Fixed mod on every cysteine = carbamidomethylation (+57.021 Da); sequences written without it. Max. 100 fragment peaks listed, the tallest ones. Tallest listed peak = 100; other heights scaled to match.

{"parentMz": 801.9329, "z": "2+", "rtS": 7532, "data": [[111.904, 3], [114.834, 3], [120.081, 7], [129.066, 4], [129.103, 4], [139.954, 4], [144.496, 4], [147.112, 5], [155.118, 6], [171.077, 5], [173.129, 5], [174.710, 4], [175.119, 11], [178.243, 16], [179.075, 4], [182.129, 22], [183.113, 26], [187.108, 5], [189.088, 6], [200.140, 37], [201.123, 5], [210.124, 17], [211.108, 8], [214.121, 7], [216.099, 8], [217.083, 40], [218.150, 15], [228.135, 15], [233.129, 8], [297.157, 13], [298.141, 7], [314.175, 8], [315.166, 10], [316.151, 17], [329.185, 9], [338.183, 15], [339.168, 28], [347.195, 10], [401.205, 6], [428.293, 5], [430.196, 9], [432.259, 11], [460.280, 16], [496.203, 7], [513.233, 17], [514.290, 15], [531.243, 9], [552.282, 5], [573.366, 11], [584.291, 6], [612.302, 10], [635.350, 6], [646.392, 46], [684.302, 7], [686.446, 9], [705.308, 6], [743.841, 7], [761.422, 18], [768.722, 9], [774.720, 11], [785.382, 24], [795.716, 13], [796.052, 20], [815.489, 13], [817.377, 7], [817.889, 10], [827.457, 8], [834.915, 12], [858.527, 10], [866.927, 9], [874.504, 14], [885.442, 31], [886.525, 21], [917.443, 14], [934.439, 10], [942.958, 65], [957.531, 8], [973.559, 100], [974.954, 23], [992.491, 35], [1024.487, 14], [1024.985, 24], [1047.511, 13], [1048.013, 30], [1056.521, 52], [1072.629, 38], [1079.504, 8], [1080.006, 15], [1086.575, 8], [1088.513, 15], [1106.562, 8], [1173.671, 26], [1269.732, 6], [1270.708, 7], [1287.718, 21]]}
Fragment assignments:
973.559,y9
217.083,b2
1072.629,y10
200.140,y2-H2O
1173.671,y11
886.525,y8
1287.718,y12
316.151,b3
513.233,b5-H2O
460.280,y4
218.150,y2
815.489,y7
297.157,VNT-H2O internal
573.366,y5
315.166,VNT internal
612.302,b6-H2O
347.195,y3
430.196,b4
531.243,b5
329.185,y3-H2O
686.446,y6
314.175,AEL internal
1270.708,y12-NH3
298.141,b3-H2O
189.088,a2
635.350,y12-H2O^2
401.205,SAEL internal
147.112,y1
201.123,y2-NH3
129.103,y1-H2O
Likeliest peptide: TDVNTVSAELLLEAK
Confidence: very high
Molecular formula: C69H119N17O26 | Calculated monoisotopic mass: 1601.8512 Da | Mass error: +0.0 ppm | Intensity explained: 36% | Bond coverage: 13 of 14 | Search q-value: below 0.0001 | Protein match: Multifunctional protein pyr-1 (pyr-1, Q18990) | Location: 854-868 | Species: Caenorhabditis elegans | Neutral mass: 1601.851 Da

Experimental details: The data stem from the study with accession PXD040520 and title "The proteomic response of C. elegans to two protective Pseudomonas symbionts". Species of origin: Caenorhabditis elegans. Recorded for this sample: material: whole body; genotype: wild type; treatment: Escherichia coli OP50 (control); time: 12 h post L4 (young adult); medium: peptone-free medium plates. Protease used: trypsin. Measured on Orbitrap Fusion Lumos (HCD).